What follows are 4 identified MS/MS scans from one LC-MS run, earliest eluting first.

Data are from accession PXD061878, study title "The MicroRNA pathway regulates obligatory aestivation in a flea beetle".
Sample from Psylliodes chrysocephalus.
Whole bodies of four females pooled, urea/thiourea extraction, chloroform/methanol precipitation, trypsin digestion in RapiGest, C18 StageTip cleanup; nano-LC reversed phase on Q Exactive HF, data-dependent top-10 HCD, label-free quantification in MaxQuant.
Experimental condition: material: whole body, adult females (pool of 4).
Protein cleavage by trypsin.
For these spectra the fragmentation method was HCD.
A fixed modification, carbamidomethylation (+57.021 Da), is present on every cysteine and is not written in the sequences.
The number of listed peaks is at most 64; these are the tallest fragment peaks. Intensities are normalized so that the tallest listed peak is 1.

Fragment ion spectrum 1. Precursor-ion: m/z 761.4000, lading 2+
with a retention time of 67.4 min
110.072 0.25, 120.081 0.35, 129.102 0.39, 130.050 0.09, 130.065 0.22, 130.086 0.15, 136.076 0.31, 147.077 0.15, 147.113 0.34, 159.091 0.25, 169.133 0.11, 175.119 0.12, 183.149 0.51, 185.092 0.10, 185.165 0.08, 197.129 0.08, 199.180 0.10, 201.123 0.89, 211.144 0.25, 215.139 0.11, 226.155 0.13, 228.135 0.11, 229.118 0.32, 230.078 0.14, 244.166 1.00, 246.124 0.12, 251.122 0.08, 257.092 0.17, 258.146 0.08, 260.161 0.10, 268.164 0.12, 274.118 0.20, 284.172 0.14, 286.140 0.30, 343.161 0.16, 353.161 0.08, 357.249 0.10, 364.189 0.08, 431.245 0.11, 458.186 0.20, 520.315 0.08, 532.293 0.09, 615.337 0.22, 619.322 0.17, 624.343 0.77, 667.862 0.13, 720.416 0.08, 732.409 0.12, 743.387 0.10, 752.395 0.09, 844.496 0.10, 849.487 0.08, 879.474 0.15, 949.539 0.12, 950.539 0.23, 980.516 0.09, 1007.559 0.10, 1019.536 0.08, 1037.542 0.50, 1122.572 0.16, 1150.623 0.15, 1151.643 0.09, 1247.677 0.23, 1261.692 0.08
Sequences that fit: {"WSPLGTFLSTFHK as its M+1 isotope": "99%"}
Ions assigned:
110.072 0.25 <Imm-H>, 120.081 0.35 <Imm-F>, 129.102 0.39 <y(1)-H2O>, 130.050 0.09 <unassigned>, 130.065 0.22 <unassigned>, 130.086 0.15 <y(1)-NH3>, 136.076 0.31 <unassigned>, 147.077 0.15 <unassigned>, 147.113 0.34 <y(1)>, 159.091 0.25 <Imm-W>, 169.133 0.11 <unassigned>, 175.119 0.12 <unassigned>, 183.149 0.51 <unassigned>, 185.092 0.10 <unassigned>, 185.165 0.08 <unassigned>, 197.129 0.08 <unassigned>, 199.180 0.10 <unassigned>, 201.123 0.89 <unassigned>, 211.144 0.25 <unassigned>, 215.139 0.11 <unassigned>, 226.155 0.13 <unassigned>, 228.135 0.11 <unassigned>, 229.118 0.32 <unassigned>, 230.078 0.14 <unassigned>, 244.166 1.00 <unassigned>, 246.124 0.12 <a(2)>, 251.122 0.08 <unassigned>, 257.092 0.17 <unassigned>, 258.146 0.08 <unassigned>, 260.161 0.10 <unassigned>, 268.164 0.12 <PLG internal>, 274.118 0.20 <b(2)>, 284.172 0.14 <y(2)>, 286.140 0.30 <unassigned>, 343.161 0.16 <unassigned>, 353.161 0.08 <b(3)-H2O>, 357.249 0.10 <unassigned>, 364.189 0.08 <unassigned>, 431.245 0.11 <y(3)>, 458.186 0.20 <unassigned>, 520.315 0.08 <unassigned>, 532.293 0.09 <y(4)>, 615.337 0.22 <y(11)-H2O 2+>, 619.322 0.17 <y(5)>, 624.343 0.77 <y(11) 2+>, 667.862 0.13 <y(12) 2+>, 720.416 0.08 <unassigned>, 732.409 0.12 <y(6)>, 743.387 0.10 <unassigned>, 752.395 0.09 <prec-NH3 2+>, 844.496 0.10 <unassigned>, 849.487 0.08 <unassigned>, 879.474 0.15 <y(7)>, 949.539 0.12 <unassigned>, 950.539 0.23 <unassigned>, 980.516 0.09 <y(8)>, 1007.559 0.10 <unassigned>, 1019.536 0.08 <y(9)-H2O>, 1037.542 0.50 <y(9)>, 1122.572 0.16 <unassigned>, 1150.623 0.15 <y(10)>, 1151.643 0.09 <unassigned>, 1247.677 0.23 <y(11)>, 1261.692 0.08 <unassigned>

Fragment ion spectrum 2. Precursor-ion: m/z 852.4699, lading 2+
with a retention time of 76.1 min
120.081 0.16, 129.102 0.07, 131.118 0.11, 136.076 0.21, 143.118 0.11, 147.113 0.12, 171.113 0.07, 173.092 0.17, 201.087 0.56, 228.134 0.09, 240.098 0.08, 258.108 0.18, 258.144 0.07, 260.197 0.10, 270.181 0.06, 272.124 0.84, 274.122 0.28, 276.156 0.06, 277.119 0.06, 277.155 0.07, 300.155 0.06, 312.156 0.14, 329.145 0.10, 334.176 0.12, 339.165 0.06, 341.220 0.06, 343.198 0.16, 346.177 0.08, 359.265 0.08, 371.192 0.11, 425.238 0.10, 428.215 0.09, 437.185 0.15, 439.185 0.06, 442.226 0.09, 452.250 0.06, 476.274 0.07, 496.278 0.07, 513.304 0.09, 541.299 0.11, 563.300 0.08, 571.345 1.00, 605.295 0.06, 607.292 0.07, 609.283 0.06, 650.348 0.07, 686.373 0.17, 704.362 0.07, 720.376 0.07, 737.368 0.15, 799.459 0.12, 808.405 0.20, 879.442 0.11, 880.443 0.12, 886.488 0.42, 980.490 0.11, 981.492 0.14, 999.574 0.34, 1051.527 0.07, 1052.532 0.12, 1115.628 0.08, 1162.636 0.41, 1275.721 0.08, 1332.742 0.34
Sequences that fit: {"AEAVGLYLSLDPDVLK as its M+1 isotope": "99%"}
Ions assigned:
120.081 0.16 <unassigned>, 129.102 0.07 <y(1)-H2O>, 131.118 0.11 <unassigned>, 136.076 0.21 <Imm-Y>, 143.118 0.11 <AV-CO internal>, 147.113 0.12 <y(1)>, 171.113 0.07 <AV internal>, 173.092 0.17 <a(2)>, 201.087 0.56 <b(2)>, 228.134 0.09 <AVG internal>, 240.098 0.08 <unassigned>, 258.108 0.18 <unassigned>, 258.144 0.07 <unassigned>, 260.197 0.10 <y(2)>, 270.181 0.06 <VGL internal>, 272.124 0.84 <b(3)>, 274.122 0.28 <unassigned>, 276.156 0.06 <unassigned>, 277.119 0.06 <unassigned>, 277.155 0.07 <LY internal>, 300.155 0.06 <EAV internal>, 312.156 0.14 <PDV internal>, 329.145 0.10 <unassigned>, 334.176 0.12 <GLY internal>, 339.165 0.06 <unassigned>, 341.220 0.06 <AVGL internal>, 343.198 0.16 <a(4)>, 346.177 0.08 <unassigned>, 359.265 0.08 <y(3)>, 371.192 0.11 <b(4)>, 425.238 0.10 <PDVL internal>, 428.215 0.09 <b(5)>, 437.185 0.15 <unassigned>, 439.185 0.06 <unassigned>, 442.226 0.09 <unassigned>, 452.250 0.06 <unassigned>, 476.274 0.07 <unassigned>, 496.278 0.07 <unassigned>, 513.304 0.09 <a(6)>, 541.299 0.11 <b(6)>, 563.300 0.08 <unassigned>, 571.345 1.00 <y(5)>, 605.295 0.06 <unassigned>, 607.292 0.07 <unassigned>, 609.283 0.06 <unassigned>, 650.348 0.07 <unassigned>, 686.373 0.17 <y(6)>, 704.362 0.07 <b(7)>, 720.376 0.07 <unassigned>, 737.368 0.15 <unassigned>, 799.459 0.12 <y(7)>, 808.405 0.20 <unassigned>, 879.442 0.11 <unassigned>, 880.443 0.12 <unassigned>, 886.488 0.42 <y(8)>, 980.490 0.11 <unassigned>, 981.492 0.14 <unassigned>, 999.574 0.34 <y(9)>, 1051.527 0.07 <unassigned>, 1052.532 0.12 <unassigned>, 1115.628 0.08 <unassigned>, 1162.636 0.41 <y(10)>, 1275.721 0.08 <y(11)>, 1332.742 0.34 <y(12)>

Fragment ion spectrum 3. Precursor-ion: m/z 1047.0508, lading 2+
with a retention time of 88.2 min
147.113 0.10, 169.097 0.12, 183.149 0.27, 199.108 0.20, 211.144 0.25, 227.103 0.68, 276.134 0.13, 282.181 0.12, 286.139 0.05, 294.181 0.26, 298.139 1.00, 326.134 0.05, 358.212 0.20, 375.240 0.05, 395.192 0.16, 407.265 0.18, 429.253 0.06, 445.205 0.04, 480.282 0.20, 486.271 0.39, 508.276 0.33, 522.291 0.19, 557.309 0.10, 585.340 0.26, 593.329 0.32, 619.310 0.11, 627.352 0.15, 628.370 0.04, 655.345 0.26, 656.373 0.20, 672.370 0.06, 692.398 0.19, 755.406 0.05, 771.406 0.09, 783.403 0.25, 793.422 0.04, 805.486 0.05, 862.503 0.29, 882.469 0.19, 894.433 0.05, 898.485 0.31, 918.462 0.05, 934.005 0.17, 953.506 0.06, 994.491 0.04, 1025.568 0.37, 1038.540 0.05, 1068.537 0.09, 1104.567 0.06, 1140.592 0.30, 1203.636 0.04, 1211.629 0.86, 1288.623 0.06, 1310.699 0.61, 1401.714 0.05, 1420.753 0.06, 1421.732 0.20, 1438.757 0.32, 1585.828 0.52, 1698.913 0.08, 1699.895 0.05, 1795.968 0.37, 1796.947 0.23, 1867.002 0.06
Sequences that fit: {"PEAPIFQVADYGLVADLFK": "99%"}
Ions assigned:
147.113 0.10 <y(1)>, 169.097 0.12 <AP internal>, 183.149 0.27 <PI-CO internal>, 199.108 0.20 <a(2)>, 211.144 0.25 <PI internal>, 227.103 0.68 <b(2)>, 276.134 0.13 <FQ internal>, 282.181 0.12 <API internal>, 286.139 0.05 <VAD internal>, 294.181 0.26 <y(2)>, 298.139 1.00 <b(3)>, 326.134 0.05 <unassigned>, 358.212 0.20 <PIF internal>, 375.240 0.05 <unassigned>, 395.192 0.16 <b(4)>, 407.265 0.18 <y(3)>, 429.253 0.06 <APIF internal>, 445.205 0.04 <unassigned>, 480.282 0.20 <a(5)>, 486.271 0.39 <PIFQ internal>, 508.276 0.33 <b(5)>, 522.291 0.19 <y(4)>, 557.309 0.10 <unassigned>, 585.340 0.26 <PIFQV internal>, 593.329 0.32 <y(5)>, 619.310 0.11 <unassigned>, 627.352 0.15 <a(6)>, 628.370 0.04 <unassigned>, 655.345 0.26 <b(6)>, 656.373 0.20 <PIFQVA internal>, 672.370 0.06 <unassigned>, 692.398 0.19 <y(6)>, 755.406 0.05 <a(7)>, 771.406 0.09 <unassigned>, 783.403 0.25 <b(7)>, 793.422 0.04 <y(14) 2+>, 805.486 0.05 <y(7)>, 862.503 0.29 <y(8)>, 882.469 0.19 <b(8)>, 894.433 0.05 <unassigned>, 898.485 0.31 <y(16) 2+>, 918.462 0.05 <unassigned>, 934.005 0.17 <y(17) 2+>, 953.506 0.06 <b(9)>, 994.491 0.04 <unassigned>, 1025.568 0.37 <y(9)>, 1038.540 0.05 <prec-NH3 2+>, 1068.537 0.09 <b(10)>, 1104.567 0.06 <unassigned>, 1140.592 0.30 <y(10)>, 1203.636 0.04 <unassigned>, 1211.629 0.86 <y(11)>, 1288.623 0.06 <b(12)>, 1310.699 0.61 <y(12)>, 1401.714 0.05 <b(13)>, 1420.753 0.06 <y(13)-H2O>, 1421.732 0.20 <y(13)-NH3>, 1438.757 0.32 <y(13)>, 1585.828 0.52 <y(14)>, 1698.913 0.08 <y(15)>, 1699.895 0.05 <unassigned>, 1795.968 0.37 <y(16)>, 1796.947 0.23 <unassigned>, 1867.002 0.06 <y(17)>

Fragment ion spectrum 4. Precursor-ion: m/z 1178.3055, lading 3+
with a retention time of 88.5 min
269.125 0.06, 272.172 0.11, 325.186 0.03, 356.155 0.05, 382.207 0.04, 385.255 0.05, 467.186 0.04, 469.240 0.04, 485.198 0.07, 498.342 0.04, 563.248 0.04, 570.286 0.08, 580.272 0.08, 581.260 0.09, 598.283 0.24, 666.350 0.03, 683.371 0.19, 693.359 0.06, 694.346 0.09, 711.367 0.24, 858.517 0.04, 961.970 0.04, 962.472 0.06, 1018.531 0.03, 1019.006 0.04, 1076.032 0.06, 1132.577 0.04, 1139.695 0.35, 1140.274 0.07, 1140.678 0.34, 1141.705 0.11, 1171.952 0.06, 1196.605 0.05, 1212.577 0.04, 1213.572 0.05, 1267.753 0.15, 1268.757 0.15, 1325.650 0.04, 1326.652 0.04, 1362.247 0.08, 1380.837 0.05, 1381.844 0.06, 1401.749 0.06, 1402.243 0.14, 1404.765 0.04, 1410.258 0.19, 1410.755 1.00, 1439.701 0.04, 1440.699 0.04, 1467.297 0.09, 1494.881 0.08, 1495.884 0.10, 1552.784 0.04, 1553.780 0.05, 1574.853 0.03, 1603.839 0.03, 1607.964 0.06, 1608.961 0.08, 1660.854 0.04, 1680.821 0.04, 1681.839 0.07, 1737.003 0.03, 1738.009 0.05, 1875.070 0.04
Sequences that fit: {"LPNGSELPPLFN[Deamidated]FTEHELNIQPALNFVLLPR as its M+2 isotope": "85%"}
Ions assigned:
269.125 0.06 <PNG internal>, 272.172 0.11 <y(2)>, 325.186 0.03 <b(3)>, 356.155 0.05 <PNGS internal>, 382.207 0.04 <b(4)>, 385.255 0.05 <y(3)>, 467.186 0.04 <unassigned>, 469.240 0.04 <b(5)>, 485.198 0.07 <PNGSE internal>, 498.342 0.04 <y(4)>, 563.248 0.04 <unassigned>, 570.286 0.08 <a(6)>, 580.272 0.08 <b(6)-H2O>, 581.260 0.09 <b(6)-NH3>, 598.283 0.24 <b(6)>, 666.350 0.03 <unassigned>, 683.371 0.19 <a(7)>, 693.359 0.06 <b(7)-H2O>, 694.346 0.09 <b(7)-NH3>, 711.367 0.24 <b(7)>, 858.517 0.04 <y(7)>, 961.970 0.04 <unassigned>, 962.472 0.06 <b(17) 2+>, 1018.531 0.03 <unassigned>, 1019.006 0.04 <b(18) 2+>, 1076.032 0.06 <b(19) 2+>, 1132.577 0.04 <b(20) 2+>, 1139.695 0.35 <y(10)>, 1140.274 0.07 <unassigned>, 1140.678 0.34 <unassigned>, 1141.705 0.11 <unassigned>, 1171.952 0.06 <prec-NH3 3+>, 1196.605 0.05 <b(21) 2+>, 1212.577 0.04 <unassigned>, 1213.572 0.05 <unassigned>, 1267.753 0.15 <y(11)>, 1268.757 0.15 <y(11) isotope>, 1325.650 0.04 <unassigned>, 1326.652 0.04 <unassigned>, 1362.247 0.08 <y(23) 2+>, 1380.837 0.05 <y(12)>, 1381.844 0.06 <y(12) isotope>, 1401.749 0.06 <y(24)-H2O 2+>, 1402.243 0.14 <y(24)-NH3 2+>, 1404.765 0.04 <unassigned>, 1410.258 0.19 <unassigned>, 1410.755 1.00 <y(24) 2+>, 1439.701 0.04 <unassigned>, 1440.699 0.04 <unassigned>, 1467.297 0.09 <y(25) 2+>, 1494.881 0.08 <y(13)>, 1495.884 0.10 <y(13) isotope>, 1552.784 0.04 <unassigned>, 1553.780 0.05 <unassigned>, 1574.853 0.03 <unassigned>, 1603.839 0.03 <y(28) 2+>, 1607.964 0.06 <y(14)>, 1608.961 0.08 <y(14) isotope>, 1660.854 0.04 <y(29) 2+>, 1680.821 0.04 <unassigned>, 1681.839 0.07 <unassigned>, 1737.003 0.03 <y(15)>, 1738.009 0.05 <y(15) isotope>, 1875.070 0.04 <unassigned>